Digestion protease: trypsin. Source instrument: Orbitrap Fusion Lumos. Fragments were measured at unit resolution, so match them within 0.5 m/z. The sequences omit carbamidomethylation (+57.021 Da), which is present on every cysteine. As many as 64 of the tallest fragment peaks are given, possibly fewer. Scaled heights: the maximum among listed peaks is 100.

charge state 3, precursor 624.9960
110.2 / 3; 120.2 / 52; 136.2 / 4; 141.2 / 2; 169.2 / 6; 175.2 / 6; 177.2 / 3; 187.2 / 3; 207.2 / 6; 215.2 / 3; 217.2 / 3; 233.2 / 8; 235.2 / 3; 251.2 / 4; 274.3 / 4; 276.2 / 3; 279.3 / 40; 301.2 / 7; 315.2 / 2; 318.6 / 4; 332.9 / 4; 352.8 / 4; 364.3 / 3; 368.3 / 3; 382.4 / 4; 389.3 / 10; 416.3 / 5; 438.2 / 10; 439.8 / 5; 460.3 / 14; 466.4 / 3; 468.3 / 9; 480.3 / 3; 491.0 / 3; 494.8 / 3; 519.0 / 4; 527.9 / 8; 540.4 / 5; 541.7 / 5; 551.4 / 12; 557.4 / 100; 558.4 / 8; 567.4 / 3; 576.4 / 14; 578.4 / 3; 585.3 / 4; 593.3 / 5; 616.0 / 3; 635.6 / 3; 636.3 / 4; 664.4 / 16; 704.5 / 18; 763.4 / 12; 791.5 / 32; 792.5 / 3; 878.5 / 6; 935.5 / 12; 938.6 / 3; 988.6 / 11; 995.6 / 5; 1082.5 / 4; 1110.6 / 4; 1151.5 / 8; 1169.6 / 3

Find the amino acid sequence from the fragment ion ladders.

Precursor m/z 624.9960 at 3+ works out to 1871.966 Da neutral mass.

Reading from the C-terminal end, the y series starts at water plus a proton (19.018):
y1 175.2: +156.2 = R
y2 276.2: +101.0 = T
y3 389.3: +113.1 = L/I
y4 460.3: +71.0 = A
y5 557.4: +97.1 = P
y6 704.5: +147.1 = F
y7 791.5: +87.0 = S
y8 938.6: +147.1 = F
y9 995.6: +57.0 = G
y10 1110.6: +115.0 = D
Last y ion to MH+: 762.4 = a gap (residues unknown)

b ladder, read from the N-terminal end, beginning with a proton (1.007):
b2 301.2: +300.2 = possibly H + Y, or N + W (order not shown)
b3 438.2: +137.0 = H
b4 551.4: +113.2 = L/I
b5 664.4: +113.0 = L/I
b6 763.4: +99.0 = V
b7 878.5: +115.1 = D
b8 935.5: +57.0 = G
b9 1082.5: +147.0 = F
b10 1169.6: +87.1 = S

What the steps support is <gap 300.2>HLLVDGFSFPALTR; they leave the rest open. Leu and Ile weigh the same, so both are written L.

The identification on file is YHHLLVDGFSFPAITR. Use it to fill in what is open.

YH weighs 300.122, for the gap of 300.2.
Whole peptide: calculated 1871.968 Da, measured 1871.966.

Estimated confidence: 99%
Ion assignments: y1 175.2; y2 276.2; y3 389.3; y4 460.3; y5 557.4; y5²⁺ 279.3; y6 704.5; y6²⁺ 352.8; y7 791.5; y8 938.6; y9 995.6; y10 1110.6; b2 301.2; b3 438.2; b4 551.4; b5 664.4; b5²⁺ 332.9; b6 763.4; b6²⁺ 382.4; b7 878.5; b8 935.5; b8²⁺ 468.3; b9 1082.5; b9²⁺ 541.7; b10 1169.6; b10²⁺ 585.3; y5-NH3 540.4; b10-H2O 1151.5; b10-H2O²⁺ 576.4; immonium H 110.2; immonium F 120.2; y5 13C 558.4; y7 13C 792.5